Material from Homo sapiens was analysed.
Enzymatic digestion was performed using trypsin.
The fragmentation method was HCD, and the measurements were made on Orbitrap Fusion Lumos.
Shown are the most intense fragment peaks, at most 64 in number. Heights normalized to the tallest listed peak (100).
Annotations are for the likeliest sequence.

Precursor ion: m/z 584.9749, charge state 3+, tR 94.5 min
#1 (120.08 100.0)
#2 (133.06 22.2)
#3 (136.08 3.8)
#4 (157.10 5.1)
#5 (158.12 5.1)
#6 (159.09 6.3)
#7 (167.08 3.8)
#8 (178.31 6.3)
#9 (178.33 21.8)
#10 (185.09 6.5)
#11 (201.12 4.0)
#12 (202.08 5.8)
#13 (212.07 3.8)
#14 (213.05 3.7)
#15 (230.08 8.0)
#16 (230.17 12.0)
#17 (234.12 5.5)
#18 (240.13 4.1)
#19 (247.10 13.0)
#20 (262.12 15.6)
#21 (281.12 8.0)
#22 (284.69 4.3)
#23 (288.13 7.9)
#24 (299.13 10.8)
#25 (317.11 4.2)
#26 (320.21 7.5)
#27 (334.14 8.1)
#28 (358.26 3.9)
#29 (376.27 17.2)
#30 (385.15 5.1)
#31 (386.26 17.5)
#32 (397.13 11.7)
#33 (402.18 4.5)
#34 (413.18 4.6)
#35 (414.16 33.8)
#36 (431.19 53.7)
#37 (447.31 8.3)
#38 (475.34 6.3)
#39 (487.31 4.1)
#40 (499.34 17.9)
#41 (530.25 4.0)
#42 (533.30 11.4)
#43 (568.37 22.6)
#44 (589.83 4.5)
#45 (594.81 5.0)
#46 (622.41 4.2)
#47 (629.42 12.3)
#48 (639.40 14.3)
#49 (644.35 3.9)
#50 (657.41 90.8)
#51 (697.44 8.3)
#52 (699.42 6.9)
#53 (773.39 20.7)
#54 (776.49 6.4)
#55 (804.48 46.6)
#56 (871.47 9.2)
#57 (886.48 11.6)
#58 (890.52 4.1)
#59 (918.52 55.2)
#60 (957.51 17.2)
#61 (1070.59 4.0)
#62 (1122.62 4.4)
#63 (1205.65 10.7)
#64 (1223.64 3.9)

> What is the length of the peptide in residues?
Number of residues: 15.

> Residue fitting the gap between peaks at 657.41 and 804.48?
Gap 147.07: phenylalanine (F), residue mass 147.07.

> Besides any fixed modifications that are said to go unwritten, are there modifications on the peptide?
Yes, as follows: a TMT 6/10/11-plex tag on the N-terminus.

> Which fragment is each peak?
y(1) +N 133.06; y(2) +N 247.10; y(3) +S 334.14; y(4) +P 431.19; y(5) +V 530.25; b(2) +(tmt)-GV 386.26; b(3) +L 499.34; b(5) +SA 657.41; b(6) +F 804.48; b(7) +N 918.52; b(9) +FG 1122.62; y(2)-NH3 230.08; y(3)-NH3 317.11; y(4)-H2O 413.18; y(4)-NH3 414.16; b(4)-H2O 568.37; b(5)-H2O 639.40; b(10)-H2O 1205.65; a(2) 358.26; a(5) 629.42; a(6) 776.49; a(7) 890.52; int(PS-CO) 157.10; int(PS-H2O) 167.08; int(PS) 185.09; int(LS) 201.12; int(SN) 202.08; int(FN-CO) 234.12; int(FN) 262.12; int(PSN-H2O) 281.12; int(PSN) 299.13; imm(F) 120.08; intact tag 230.17

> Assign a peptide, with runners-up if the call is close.
#1 (tmt)-GVLSAFNFGTVPSNN - almost certain

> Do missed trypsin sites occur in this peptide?
No, none.

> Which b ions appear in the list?
b2, b3, b5, b6, b7 and b9.

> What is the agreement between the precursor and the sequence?
Calc. m/z 584.9755, error -1.0 ppm.